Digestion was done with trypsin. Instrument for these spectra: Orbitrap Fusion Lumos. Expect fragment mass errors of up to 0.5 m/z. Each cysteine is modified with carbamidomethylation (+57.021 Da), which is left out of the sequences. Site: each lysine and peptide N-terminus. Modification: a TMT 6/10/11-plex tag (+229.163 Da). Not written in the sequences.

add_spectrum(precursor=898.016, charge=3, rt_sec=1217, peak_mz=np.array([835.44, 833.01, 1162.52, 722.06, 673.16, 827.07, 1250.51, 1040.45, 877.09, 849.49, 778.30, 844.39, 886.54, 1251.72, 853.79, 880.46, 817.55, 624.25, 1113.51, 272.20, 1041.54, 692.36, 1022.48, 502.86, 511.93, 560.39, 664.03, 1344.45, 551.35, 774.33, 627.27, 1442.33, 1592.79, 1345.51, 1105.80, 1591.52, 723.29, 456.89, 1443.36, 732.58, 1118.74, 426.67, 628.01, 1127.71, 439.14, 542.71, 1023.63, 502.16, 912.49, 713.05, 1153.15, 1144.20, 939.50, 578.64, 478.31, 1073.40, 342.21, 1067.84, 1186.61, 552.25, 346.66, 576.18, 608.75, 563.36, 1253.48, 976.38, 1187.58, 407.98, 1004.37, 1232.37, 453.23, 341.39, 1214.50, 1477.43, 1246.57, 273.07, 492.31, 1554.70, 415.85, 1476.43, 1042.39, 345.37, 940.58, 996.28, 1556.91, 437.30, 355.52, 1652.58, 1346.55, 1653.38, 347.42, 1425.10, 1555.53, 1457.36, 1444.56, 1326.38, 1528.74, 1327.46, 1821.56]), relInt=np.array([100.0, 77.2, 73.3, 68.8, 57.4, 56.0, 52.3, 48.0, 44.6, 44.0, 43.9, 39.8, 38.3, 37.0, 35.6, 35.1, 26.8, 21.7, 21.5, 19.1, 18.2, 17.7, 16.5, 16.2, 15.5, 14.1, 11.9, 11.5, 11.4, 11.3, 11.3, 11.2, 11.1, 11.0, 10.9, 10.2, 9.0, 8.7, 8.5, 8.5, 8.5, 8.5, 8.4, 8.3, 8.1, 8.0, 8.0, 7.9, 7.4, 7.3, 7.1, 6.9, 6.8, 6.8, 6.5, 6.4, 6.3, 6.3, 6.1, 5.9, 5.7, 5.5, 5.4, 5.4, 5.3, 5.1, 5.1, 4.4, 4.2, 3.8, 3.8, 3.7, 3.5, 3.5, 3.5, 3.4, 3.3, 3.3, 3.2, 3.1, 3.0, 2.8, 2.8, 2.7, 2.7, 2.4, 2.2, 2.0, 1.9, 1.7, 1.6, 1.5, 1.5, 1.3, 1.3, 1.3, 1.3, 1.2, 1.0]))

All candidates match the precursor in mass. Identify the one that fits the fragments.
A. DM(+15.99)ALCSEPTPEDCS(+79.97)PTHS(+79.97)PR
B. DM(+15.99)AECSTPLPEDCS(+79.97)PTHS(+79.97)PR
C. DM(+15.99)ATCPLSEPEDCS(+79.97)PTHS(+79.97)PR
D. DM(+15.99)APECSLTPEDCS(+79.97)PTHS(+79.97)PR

Answer: B

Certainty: very likely
Peaks accounted for: 272.20 (y2) | 341.39 (y3-H3PO4) | 345.37 (b1) | 426.67 (b5++) | 439.14 (y3) | 478.31 (y4-H3PO4) | 492.31 (b2) | 502.16 (y8-H3PO4++) | 551.35 (y8++) | 563.36 (b3) | 576.18 (y4) | 624.25 (y10-H3PO4++) | 673.16 (y10++) | 692.36 (b4) | 722.06 (y11++) | 774.33 (y6) | 778.30 (y12++) | 827.07 (y13++) | 939.50 (b6) | 940.58 (b6 iso1) | 1022.48 (b7-H2O) | 1023.63 (b7-H2O iso1) | 1040.45 (b7) | 1041.54 (b7 iso1) | 1118.74 (b17-H2O++) | 1127.71 (b17++) | 1250.51 (b9) | 1344.45 (y11-H3PO4) | 1442.33 (y11) | 1443.36 (y11 iso1) | 1554.70 (y13-H3PO4) | 1591.52 (b12) | 1652.58 (y13) | 1653.38 (y13 iso1)